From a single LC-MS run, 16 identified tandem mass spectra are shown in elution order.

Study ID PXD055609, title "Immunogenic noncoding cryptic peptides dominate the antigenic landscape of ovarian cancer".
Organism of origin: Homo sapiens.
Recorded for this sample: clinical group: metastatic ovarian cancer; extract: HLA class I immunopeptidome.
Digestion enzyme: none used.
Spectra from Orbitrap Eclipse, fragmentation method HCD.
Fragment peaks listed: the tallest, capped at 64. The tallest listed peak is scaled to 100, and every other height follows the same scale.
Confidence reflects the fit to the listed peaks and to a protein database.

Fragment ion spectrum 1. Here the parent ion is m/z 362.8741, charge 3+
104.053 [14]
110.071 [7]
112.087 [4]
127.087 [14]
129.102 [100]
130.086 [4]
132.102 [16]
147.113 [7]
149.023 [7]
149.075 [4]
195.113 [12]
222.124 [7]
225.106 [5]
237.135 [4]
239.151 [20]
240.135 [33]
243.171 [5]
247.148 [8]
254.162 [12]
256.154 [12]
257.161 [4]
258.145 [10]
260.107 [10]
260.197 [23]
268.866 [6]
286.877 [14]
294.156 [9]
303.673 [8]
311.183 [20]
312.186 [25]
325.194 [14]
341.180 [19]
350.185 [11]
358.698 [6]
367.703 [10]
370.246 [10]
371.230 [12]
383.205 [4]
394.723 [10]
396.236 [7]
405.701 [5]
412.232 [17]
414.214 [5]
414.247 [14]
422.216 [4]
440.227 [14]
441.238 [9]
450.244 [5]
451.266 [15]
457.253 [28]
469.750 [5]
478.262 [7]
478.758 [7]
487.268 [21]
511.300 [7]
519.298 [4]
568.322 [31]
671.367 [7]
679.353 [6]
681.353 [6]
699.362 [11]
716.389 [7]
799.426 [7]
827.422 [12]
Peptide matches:
1. GPREKMQKL (0.99)
Monoisotopic mass: 1085.6015 Da | Intensity explained: 41% | Bonds covered: 6 of 8 | Neutral mass: 1085.600 Da
Fragment ions: 132.102: y1+, 260.197: y2+, 519.298: y4+, 311.183: b3+, 440.227: b4+, 568.322: b5+, 699.362: b6+, 350.185: b6++, 827.422: b7+, 414.214: b7++, 478.262: b8++, 243.171: y2-NH3+, 370.246: y3-H2O+, 371.230: y3-NH3+, 294.156: b3-NH3+, 422.216: b4-H2O+, 681.353: b6-H2O+, 341.180: b6-H2O++, 405.701: b7-NH3++, 469.750: b8-NH3++, 127.087: a2+, 412.232: a4+, 671.367: a6+, 799.426: a7+, 383.205: internal PRE, 396.236: internal REK-H2O, 414.247: internal REK, 511.300: internal PREK, 104.053: imm(M), 112.087: imm(R-NH3)

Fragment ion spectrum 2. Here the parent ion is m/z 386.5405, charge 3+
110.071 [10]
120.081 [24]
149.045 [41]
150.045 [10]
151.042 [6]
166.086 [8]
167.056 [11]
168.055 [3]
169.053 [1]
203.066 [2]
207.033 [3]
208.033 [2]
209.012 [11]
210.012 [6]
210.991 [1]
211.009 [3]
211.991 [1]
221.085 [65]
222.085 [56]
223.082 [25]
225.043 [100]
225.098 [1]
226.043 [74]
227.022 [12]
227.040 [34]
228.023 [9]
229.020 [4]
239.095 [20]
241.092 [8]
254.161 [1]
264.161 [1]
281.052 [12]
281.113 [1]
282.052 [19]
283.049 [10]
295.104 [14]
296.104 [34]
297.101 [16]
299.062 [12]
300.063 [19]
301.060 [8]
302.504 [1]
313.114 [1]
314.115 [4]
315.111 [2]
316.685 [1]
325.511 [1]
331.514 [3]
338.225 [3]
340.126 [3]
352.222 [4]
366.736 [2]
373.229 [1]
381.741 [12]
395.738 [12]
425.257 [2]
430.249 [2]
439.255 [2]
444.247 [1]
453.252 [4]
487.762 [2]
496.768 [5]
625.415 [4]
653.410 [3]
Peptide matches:
1. SPRKAIHSDF (0.90)
Monoisotopic mass: 1156.5989 Da | Intensity explained: 10% | Bonds covered: 4 of 9 | Neutral mass: 1156.600 Da
Fragment ions: 166.086: y1+, 281.113: y2+, 653.410: b6+, 395.738: b7++, 439.255: b8++, 496.768: b9++, 430.249: b8-H2O++, 487.762: b9-H2O++, 625.415: a6+, 110.071: imm(H), 120.081: imm(F)

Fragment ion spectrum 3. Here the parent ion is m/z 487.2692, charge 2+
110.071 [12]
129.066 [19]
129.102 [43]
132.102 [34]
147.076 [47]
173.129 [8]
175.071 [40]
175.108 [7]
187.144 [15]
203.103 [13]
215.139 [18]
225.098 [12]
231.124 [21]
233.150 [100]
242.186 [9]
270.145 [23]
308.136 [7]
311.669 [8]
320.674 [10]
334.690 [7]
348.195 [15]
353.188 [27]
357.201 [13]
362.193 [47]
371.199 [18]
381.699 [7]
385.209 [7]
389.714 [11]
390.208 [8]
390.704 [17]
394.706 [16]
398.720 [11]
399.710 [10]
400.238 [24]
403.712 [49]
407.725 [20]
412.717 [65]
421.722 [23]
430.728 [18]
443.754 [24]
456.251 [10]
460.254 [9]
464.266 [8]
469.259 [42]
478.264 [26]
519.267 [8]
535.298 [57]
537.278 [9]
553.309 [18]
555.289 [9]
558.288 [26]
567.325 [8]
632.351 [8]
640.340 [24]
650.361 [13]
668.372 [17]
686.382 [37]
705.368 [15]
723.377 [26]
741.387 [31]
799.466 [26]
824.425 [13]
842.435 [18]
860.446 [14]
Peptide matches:
1. SSLKHSTTL (0.99)
Monoisotopic mass: 972.5240 Da | Intensity explained: 63% | Bonds covered: 8 of 8 | Neutral mass: 972.524 Da
Fragment ions: 132.102: y1+, 233.150: y2+, 558.288: y5+, 686.382: y6+, 799.466: y7+, 400.238: y7++, 443.754: y8++, 175.071: b2+, 553.309: b5+, 640.340: b6+, 320.674: b6++, 741.387: b7+, 371.199: b7++, 842.435: b8+, 421.722: b8++, 215.139: y2-H2O+, 668.372: y6-H2O+, 334.690: y6-H2O++, 270.145: b3-H2O+, 535.298: b5-H2O+, 311.669: b6-H2O++, 723.377: b7-H2O+, 362.193: b7-H2O++, 824.425: b8-H2O+, 412.717: b8-H2O++, 147.076: a2+, 478.264: p-H2O++, 175.108: internal TT-CO, 203.103: internal TT, 225.098: internal HS, 242.186: internal LK, 110.071: imm(H)

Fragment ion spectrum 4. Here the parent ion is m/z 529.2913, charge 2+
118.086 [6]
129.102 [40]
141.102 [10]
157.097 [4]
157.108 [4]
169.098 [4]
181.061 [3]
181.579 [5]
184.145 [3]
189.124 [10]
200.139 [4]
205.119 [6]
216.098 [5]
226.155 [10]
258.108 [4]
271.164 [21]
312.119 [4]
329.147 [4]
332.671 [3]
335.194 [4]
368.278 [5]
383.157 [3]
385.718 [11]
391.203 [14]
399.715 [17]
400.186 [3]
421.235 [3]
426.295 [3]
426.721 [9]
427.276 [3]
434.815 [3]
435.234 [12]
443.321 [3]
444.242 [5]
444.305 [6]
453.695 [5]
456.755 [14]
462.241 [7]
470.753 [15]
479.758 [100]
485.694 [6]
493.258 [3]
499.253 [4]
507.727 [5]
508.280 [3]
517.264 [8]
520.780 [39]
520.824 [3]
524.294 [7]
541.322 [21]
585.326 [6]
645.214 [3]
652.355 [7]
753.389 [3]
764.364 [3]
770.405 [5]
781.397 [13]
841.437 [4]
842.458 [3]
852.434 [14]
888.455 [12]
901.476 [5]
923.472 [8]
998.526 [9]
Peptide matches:
1. RLRDQEAAV (0.99)
Monoisotopic mass: 1056.5676 Da | Intensity explained: 43% | Bonds covered: 7 of 8 | Neutral mass: 1056.568 Da
Fragment ions: 118.086: y1+, 189.124: y2+, 517.264: y5+, 901.476: y8+, 426.295: b3+, 541.322: b4+, 271.164: b4++, 335.194: b5++, 399.715: b6++, 435.234: b7++, 470.753: b8++, 499.253: y5-H2O+, 524.294: b4-NH3+, 652.355: b5-NH3+, 781.397: b6-NH3+, 391.203: b6-NH3++, 852.434: b7-NH3+, 426.721: b7-NH3++, 923.472: b8-NH3+, 462.241: b8-NH3++, 520.780: p-NH3++, 258.108: internal QE, 329.147: internal QEA, 400.186: internal QEAA

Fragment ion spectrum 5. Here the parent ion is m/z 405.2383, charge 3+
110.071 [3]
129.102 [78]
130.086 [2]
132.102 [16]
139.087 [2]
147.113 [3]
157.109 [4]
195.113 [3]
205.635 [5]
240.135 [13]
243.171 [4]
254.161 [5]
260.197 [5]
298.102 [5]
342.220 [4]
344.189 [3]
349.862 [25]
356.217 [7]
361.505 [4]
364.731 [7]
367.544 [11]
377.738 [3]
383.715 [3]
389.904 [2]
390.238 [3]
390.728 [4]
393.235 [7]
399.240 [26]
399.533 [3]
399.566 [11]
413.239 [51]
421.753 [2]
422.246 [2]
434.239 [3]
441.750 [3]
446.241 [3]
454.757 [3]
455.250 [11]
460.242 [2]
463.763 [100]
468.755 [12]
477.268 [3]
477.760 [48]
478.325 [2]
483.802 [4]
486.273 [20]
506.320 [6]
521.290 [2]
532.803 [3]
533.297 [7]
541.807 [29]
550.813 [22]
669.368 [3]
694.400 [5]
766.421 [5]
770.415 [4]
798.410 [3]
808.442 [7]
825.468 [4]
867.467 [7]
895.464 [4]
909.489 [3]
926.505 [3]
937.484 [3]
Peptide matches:
1. RPRLTSNEKL (0.99)
Monoisotopic mass: 1212.6939 Da | Intensity explained: 40% | Bonds covered: 6 of 9 | Neutral mass: 1212.693 Da
Fragment ions: 132.102: y1+, 260.197: y2+, 254.161: b2+, 205.635: b3++, 356.217: b6++, 825.468: b7+, 413.239: b7++, 477.760: b8++, 541.807: b9++, 243.171: y2-NH3+, 393.235: b3-NH3+, 506.320: b4-NH3+, 694.400: b6-NH3+, 808.442: b7-NH3+, 937.484: b8-NH3+, 468.755: b8-H2O++, 532.803: b9-H2O++, 533.297: b9-NH3++, 399.240: p-H2O+++, 399.566: p-NH3+++, 669.368: internal PRLTSN

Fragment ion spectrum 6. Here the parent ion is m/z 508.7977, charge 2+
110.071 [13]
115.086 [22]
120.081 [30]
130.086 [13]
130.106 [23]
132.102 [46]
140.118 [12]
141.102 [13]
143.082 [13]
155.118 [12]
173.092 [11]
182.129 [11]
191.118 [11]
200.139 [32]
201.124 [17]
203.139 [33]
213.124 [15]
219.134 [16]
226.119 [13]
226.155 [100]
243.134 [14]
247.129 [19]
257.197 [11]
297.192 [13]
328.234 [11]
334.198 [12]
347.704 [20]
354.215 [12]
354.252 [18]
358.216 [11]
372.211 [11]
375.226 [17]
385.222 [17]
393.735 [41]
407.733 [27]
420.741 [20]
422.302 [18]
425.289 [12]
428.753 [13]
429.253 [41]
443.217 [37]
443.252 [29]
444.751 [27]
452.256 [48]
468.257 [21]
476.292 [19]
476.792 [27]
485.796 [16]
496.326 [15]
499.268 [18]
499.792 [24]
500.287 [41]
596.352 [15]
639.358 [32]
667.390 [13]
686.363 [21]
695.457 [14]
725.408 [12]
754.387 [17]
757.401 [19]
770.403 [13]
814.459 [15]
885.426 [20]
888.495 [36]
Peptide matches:
1. KPQNKFAAL (0.99)
Monoisotopic mass: 1015.5815 Da | Intensity explained: 38% | Bonds covered: 8 of 8 | Neutral mass: 1015.581 Da
Fragment ions: 132.102: y1+, 203.139: y2+, 888.495: y8+, 444.751: y8++, 226.155: b2+, 354.215: b3+, 468.257: b4+, 596.352: b5+, 372.211: b6++, 814.459: b7+, 407.733: b7++, 443.252: b8++, 226.119: b4-NH3++, 725.408: b6-H2O+, 499.792: p-H2O++, 500.287: p-NH3++, 686.363: internal PQNKFA, 120.081: imm(F)

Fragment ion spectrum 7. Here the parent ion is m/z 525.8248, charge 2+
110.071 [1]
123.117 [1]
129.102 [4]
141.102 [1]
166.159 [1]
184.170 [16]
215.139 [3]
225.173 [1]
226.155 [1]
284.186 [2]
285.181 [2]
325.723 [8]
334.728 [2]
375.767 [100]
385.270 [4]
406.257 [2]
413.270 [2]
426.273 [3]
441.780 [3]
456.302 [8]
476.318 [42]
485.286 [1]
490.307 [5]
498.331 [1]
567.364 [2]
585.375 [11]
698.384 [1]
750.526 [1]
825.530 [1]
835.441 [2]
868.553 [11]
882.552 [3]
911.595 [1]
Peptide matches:
1. APGPAKARVAL (0.90)
Monoisotopic mass: 1049.6346 Da | Intensity explained: 6% | Bonds covered: 3 of 10 | Neutral mass: 1049.635 Da
Fragment ions: 825.530: y8+, 413.270: y8++, 882.552: y9+, 441.780: y9++, 490.307: y10++, 141.102: a2+

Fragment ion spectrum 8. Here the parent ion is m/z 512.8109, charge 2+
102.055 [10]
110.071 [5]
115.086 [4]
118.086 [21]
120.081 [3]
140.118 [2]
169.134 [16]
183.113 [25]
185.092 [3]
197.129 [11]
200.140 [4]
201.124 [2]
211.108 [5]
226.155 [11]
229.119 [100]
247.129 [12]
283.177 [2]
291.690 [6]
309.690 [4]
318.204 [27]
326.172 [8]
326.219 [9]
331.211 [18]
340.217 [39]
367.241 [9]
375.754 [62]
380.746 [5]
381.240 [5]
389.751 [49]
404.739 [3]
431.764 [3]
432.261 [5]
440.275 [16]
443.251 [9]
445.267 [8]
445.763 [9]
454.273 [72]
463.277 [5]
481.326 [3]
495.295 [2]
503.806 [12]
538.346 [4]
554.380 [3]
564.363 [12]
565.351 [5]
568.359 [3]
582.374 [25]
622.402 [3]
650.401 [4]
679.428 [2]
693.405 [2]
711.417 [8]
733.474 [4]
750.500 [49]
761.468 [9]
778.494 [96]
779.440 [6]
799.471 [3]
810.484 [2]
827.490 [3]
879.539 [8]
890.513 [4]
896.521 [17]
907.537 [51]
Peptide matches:
1. KPRVTPVEV (0.99)
Monoisotopic mass: 1023.6077 Da | Intensity explained: 78% | Bonds covered: 7 of 8 | Neutral mass: 1023.607 Da
Fragment ions: 118.086: y1+, 247.129: y2+, 443.251: y4+, 799.471: y7+, 896.521: y8+, 226.155: b2+, 481.326: b4+, 582.374: b5+, 291.690: b5++, 679.428: b6+, 340.217: b6++, 778.494: b7+, 389.751: b7++, 907.537: b8+, 454.273: b8++, 229.119: y2-H2O+, 564.363: b5-H2O+, 565.351: b5-NH3+, 283.177: b5-NH3++, 331.211: b6-H2O++, 761.468: b7-NH3+, 380.746: b7-H2O++, 381.240: b7-NH3++, 890.513: b8-NH3+, 445.267: b8-H2O++, 445.763: b8-NH3++, 554.380: a5+, 750.500: a7+, 879.539: a8+, 503.806: p-H2O++, 169.134: internal PV-CO, 183.113: internal VT-H2O, 197.129: internal PV, 201.124: internal VT, 326.172: internal PVE, 650.401: internal PRVTPV, 102.055: imm(E)

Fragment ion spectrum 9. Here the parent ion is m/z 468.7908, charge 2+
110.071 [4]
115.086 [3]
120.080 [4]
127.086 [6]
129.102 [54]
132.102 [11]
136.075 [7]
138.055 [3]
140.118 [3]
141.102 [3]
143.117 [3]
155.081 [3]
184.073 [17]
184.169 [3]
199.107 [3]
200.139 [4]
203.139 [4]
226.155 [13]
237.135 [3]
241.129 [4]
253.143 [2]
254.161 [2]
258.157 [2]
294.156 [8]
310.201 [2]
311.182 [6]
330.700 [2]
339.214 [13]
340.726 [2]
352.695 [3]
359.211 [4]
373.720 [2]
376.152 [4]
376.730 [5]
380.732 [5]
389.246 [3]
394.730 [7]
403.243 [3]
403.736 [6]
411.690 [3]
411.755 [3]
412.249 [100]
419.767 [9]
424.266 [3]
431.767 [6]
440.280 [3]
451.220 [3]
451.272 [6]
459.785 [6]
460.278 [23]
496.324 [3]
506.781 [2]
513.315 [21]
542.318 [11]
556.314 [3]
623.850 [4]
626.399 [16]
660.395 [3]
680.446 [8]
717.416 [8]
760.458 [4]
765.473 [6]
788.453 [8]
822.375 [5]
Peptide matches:
1. GPRLPRGAL (0.99)
Monoisotopic mass: 935.5665 Da | Intensity explained: 34% | Bonds covered: 7 of 8 | Neutral mass: 935.567 Da
Fragment ions: 132.102: y1+, 203.139: y2+, 513.315: y5+, 626.399: y6+, 440.280: y8++, 155.081: b2+, 311.182: b3+, 424.266: b4+, 339.214: b6++, 403.243: b8++, 765.473: y7-NH3+, 431.767: y8-NH3++, 294.156: b3-NH3+, 660.395: b6-NH3+, 330.700: b6-NH3++, 717.416: b7-NH3+, 359.211: b7-NH3++, 788.453: b8-NH3+, 394.730: b8-NH3++, 127.086: a2+, 459.785: p-H2O++, 460.278: p-NH3++

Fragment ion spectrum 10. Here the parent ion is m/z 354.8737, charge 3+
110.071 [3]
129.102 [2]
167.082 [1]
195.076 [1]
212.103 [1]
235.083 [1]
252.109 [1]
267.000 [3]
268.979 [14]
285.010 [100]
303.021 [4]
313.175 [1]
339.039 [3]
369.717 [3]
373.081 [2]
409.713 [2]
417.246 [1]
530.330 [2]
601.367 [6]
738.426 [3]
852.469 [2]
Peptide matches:
1. LPNHAIREL (0.90)
Monoisotopic mass: 1061.5982 Da | Intensity explained: 13% | Bonds covered: 5 of 8 | Neutral mass: 1061.599 Da
Fragment ions: 417.246: y3+, 530.330: y4+, 601.367: y5+, 738.426: y6+, 369.717: y6++, 852.469: y7+, 110.071: imm(H)

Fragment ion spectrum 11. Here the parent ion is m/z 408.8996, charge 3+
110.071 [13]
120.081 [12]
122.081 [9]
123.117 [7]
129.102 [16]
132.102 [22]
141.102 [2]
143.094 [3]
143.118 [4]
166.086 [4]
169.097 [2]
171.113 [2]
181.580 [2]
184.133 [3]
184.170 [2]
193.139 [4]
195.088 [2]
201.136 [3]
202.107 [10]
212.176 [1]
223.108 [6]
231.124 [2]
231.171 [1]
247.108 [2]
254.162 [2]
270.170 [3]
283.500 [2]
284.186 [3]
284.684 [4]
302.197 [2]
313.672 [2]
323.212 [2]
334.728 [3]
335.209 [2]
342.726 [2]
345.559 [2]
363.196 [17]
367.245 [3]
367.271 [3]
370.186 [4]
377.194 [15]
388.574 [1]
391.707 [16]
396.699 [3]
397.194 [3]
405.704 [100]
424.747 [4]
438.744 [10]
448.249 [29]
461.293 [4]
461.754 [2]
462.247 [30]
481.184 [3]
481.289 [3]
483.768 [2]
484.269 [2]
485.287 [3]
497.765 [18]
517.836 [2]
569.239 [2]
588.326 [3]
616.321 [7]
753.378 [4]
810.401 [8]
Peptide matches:
1. APRYQHGIAVI (0.99)
Monoisotopic mass: 1223.6775 Da | Intensity explained: 52% | Bonds covered: 7 of 10 | Neutral mass: 1223.677 Da
Fragment ions: 132.102: y1+, 231.171: y2+, 169.097: b2+, 616.321: b5+, 753.378: b6+, 377.194: b6++, 810.401: b7+, 405.704: b7++, 462.247: b8++, 497.765: b9++, 396.699: b7-H2O++, 397.194: b7-NH3++, 141.102: a2+, 588.326: a5+, 143.118: internal GI-CO, 171.113: internal GI, 195.088: internal HG, 254.162: internal PR, 110.071: imm(H)

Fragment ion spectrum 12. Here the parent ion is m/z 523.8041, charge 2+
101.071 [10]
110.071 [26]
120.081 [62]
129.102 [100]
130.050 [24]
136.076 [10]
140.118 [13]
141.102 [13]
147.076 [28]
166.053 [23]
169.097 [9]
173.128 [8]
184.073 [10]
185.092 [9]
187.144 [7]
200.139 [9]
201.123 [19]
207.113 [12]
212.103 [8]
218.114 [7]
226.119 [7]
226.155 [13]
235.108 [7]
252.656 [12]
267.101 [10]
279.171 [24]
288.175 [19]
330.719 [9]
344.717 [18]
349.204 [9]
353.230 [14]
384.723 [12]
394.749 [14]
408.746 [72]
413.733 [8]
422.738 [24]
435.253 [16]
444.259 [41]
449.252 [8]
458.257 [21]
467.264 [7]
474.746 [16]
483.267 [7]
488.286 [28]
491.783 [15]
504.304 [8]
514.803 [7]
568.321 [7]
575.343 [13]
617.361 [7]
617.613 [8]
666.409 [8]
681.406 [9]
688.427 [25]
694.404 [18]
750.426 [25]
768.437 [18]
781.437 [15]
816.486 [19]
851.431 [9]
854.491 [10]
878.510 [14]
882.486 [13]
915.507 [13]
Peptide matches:
1. APKRDLSFL (0.99)
Monoisotopic mass: 1045.5920 Da | Intensity explained: 23% | Bonds covered: 6 of 8 | Neutral mass: 1045.594 Da
Fragment ions: 279.171: y2+, 878.510: y7+, 488.286: y8++, 169.097: b2+, 568.321: b5+, 681.406: b6+, 768.437: b7+, 384.723: b7++, 915.507: b8+, 458.257: b8++, 449.252: b8-H2O++, 141.102: a2+, 514.803: p-H2O++, 120.081: imm(F)
Looks chimeric with: RPLHALQVL, charge 2, m/z 523.83; its peaks: 504.304: b4+, 575.343: b5+, 688.427: b6+, 816.486: b7+

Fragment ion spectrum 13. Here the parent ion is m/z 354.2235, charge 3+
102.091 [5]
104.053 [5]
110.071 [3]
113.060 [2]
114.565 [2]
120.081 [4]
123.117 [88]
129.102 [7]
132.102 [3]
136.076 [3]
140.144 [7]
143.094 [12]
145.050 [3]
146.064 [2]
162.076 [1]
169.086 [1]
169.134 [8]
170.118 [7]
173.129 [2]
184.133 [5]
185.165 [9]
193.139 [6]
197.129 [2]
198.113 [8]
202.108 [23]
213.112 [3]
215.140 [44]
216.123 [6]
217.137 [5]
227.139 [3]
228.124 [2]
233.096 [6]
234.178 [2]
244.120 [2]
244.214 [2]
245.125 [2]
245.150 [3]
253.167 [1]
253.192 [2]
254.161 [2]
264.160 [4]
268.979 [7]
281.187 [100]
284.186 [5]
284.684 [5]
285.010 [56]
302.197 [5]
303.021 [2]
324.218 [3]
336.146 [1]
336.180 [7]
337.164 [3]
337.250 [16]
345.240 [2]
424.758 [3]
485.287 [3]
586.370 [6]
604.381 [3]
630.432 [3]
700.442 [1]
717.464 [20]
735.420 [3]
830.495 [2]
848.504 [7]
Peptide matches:
1. VIMSIRTKL (0.90)
Monoisotopic mass: 1059.6474 Da | Intensity explained: 9% | Bonds covered: 4 of 8 | Neutral mass: 1059.649 Da
Fragment ions: 132.102: y1+, 630.432: y5+, 717.464: y6+, 848.504: y7+, 424.758: y7++, 700.442: y6-NH3+, 830.495: y7-H2O+, 185.165: a2+, 104.053: imm(M)

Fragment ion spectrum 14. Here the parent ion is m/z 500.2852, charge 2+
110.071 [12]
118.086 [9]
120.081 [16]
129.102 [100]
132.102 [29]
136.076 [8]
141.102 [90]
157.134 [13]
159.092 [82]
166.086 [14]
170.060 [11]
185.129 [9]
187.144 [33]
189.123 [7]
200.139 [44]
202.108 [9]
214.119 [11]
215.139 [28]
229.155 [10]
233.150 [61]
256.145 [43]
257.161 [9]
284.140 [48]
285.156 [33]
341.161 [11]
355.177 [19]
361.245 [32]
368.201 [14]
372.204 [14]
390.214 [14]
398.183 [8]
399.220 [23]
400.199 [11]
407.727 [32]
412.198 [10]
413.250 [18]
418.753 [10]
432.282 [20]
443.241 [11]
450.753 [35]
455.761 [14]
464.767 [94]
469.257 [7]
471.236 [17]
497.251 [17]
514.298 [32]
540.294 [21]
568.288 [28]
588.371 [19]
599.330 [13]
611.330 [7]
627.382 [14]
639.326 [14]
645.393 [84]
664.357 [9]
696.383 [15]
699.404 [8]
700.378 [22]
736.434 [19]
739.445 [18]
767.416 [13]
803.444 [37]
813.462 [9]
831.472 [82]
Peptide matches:
1. APWGGVAKTL (0.99)
Monoisotopic mass: 998.5549 Da | Intensity explained: 63% | Bonds covered: 8 of 9 | Neutral mass: 998.556 Da
Fragment ions: 132.102: y1+, 233.150: y2+, 361.245: y3+, 432.282: y4+, 588.371: y6+, 645.393: y7+, 831.472: y8+, 464.767: y9++, 355.177: b3+, 412.198: b4+, 568.288: b6+, 639.326: b7+, 767.416: b8+, 215.139: y2-H2O+, 627.382: y7-H2O+, 813.462: y8-H2O+, 407.727: y8-NH3++, 455.761: y9-H2O++, 141.102: a2+, 540.294: a6+, 611.330: a7+, 200.139: internal AK, 214.119: internal GGV, 256.145: internal PW-CO, 284.140: internal PW, 285.156: internal GGVA, 341.161: internal PWG, 398.183: internal PWGG, 400.199: internal WGGV, 497.251: internal PWGGV, 159.092: imm(W)

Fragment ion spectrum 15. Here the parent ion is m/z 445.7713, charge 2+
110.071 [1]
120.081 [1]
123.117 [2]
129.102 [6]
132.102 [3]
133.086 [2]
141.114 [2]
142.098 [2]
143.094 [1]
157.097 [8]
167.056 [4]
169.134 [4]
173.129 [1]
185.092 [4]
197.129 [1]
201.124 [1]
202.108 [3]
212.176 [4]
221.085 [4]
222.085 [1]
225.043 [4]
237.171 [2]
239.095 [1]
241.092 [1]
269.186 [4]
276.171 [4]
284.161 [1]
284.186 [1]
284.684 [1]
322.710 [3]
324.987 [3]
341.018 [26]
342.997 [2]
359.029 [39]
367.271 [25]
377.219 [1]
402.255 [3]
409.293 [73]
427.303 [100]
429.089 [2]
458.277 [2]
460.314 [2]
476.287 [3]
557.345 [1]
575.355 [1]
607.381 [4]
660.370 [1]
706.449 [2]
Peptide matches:
1. SPVFKTVL (0.90)
Monoisotopic mass: 889.5273 Da | Intensity explained: 8% | Bonds covered: 6 of 7 | Neutral mass: 889.528 Da
Fragment ions: 132.102: y1+, 460.314: y4+, 607.381: y5+, 706.449: y6+, 402.255: y7++, 185.092: b2+, 284.161: b3+, 660.370: b6+, 157.097: a2+, 120.081: imm(F)

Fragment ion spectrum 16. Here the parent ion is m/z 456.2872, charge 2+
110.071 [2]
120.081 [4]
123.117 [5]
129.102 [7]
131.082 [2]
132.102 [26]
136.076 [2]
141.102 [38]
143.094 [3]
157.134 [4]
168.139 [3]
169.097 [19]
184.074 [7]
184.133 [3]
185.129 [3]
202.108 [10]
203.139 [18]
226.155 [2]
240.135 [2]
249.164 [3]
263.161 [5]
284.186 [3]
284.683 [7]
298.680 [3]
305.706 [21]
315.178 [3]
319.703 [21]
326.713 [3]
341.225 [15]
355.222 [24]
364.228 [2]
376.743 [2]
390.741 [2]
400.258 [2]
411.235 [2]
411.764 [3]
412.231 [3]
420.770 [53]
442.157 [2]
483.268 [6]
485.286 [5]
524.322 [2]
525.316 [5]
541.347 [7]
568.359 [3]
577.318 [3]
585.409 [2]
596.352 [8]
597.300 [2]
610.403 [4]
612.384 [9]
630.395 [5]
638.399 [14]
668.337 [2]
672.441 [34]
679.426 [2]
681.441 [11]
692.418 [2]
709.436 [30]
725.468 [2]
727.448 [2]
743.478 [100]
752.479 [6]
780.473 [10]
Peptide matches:
1. APASRLLAL (0.99)
Monoisotopic mass: 910.5600 Da | Intensity explained: 70% | Bonds covered: 8 of 8 | Neutral mass: 910.560 Da
Fragment ions: 132.102: y1+, 203.139: y2+, 585.409: y5+, 672.441: y6+, 743.478: y7+, 420.770: y8++, 169.097: b2+, 240.135: b3+, 483.268: b5+, 596.352: b6+, 298.680: b6++, 709.436: b7+, 355.222: b7++, 780.473: b8+, 390.741: b8++, 185.129: y2-H2O+, 725.468: y7-H2O+, 411.764: y8-H2O++, 141.102: a2+, 568.359: a6+, 681.441: a7+, 752.479: a8+, 315.178: internal ASR, 412.231: internal PASR, 525.316: internal PASRL, 638.399: internal PASRLL